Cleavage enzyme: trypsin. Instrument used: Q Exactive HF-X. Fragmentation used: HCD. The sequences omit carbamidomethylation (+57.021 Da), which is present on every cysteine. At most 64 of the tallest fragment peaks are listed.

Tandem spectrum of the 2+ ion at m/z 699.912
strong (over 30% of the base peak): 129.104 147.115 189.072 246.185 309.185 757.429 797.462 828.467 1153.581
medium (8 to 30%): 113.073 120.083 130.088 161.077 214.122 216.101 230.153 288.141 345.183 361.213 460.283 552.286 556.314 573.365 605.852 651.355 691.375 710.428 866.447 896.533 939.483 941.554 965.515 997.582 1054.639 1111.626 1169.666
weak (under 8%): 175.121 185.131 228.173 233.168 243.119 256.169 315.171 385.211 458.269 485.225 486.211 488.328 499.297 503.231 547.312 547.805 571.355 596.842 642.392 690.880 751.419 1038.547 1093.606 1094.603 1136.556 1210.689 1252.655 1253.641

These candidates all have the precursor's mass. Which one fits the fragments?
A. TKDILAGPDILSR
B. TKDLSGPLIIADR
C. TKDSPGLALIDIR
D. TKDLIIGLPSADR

TKDILAGPDILSR, option A.

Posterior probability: 0.99
Labelled peaks:
* 175.121 = y1
* 488.328 = y4
* 757.429 = y7
* 828.467 = y8
* 941.554 = y9
* 1054.639 = y10
* 1169.666 = y11
* 230.153 = b2
* 345.183 = b3
* 458.269 = b4
* 571.355 = b5
* 642.392 = b6
Likely co-fragmented peptide: GMVNTVSHLVDVK (2+, m/z 699.88): y1 147.115, b2 189.072, y2 246.185, b3 288.141, y3 361.213, y4 460.283, b5 503.231, y5 573.365, y6 710.428, y7 797.462, y8 896.533, b9 939.483, y9 997.582, y10 1111.626, b11 1153.581, y11 1210.689, b12 1252.655